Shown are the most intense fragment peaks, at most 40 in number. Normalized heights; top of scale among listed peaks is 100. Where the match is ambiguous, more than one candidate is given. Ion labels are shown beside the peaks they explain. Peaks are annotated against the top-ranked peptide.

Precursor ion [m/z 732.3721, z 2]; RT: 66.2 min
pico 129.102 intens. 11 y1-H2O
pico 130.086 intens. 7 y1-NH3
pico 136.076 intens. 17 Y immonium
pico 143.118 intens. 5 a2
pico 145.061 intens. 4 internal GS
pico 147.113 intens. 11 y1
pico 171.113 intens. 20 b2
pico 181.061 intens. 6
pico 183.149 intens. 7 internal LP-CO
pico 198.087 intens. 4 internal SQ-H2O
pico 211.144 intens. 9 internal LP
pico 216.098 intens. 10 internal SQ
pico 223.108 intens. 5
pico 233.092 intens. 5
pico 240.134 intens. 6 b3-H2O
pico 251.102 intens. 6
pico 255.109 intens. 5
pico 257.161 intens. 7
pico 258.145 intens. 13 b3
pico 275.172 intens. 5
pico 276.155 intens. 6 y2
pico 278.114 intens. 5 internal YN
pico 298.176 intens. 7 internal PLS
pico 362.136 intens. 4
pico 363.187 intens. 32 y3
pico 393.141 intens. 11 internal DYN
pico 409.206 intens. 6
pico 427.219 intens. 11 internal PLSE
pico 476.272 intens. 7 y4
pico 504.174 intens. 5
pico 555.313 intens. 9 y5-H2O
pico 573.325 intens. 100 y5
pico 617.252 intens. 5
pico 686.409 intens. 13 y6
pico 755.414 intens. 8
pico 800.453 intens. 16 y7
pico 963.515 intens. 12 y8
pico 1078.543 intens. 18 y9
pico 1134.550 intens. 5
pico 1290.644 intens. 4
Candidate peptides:
1. IGSQDYNLPLSEK, 0.99
PTMs: none; Formula: C64H102N16O23; Monoisotopic mass: 1462.7304 Da; Precursor error: -0.5 ppm; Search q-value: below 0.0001; Protein match: OMPA=39 kDa outer membrane protein (Q9R659); Organism: Proteus mirabilis; Precursor neutral mass: 1462.730 Da; Stretches of unproven order: I1-G2

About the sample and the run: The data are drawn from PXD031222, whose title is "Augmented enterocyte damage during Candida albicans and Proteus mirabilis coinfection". Organisms in this study: Candida albicans and Proteus mirabilis HI4320. Sample details: strain: HI4320; medium: KBM cell culture medium; treatment: none (unconditioned medium); time: 5 h. Proteolytic enzyme: trypsin. MS instrument: Q Exactive HF.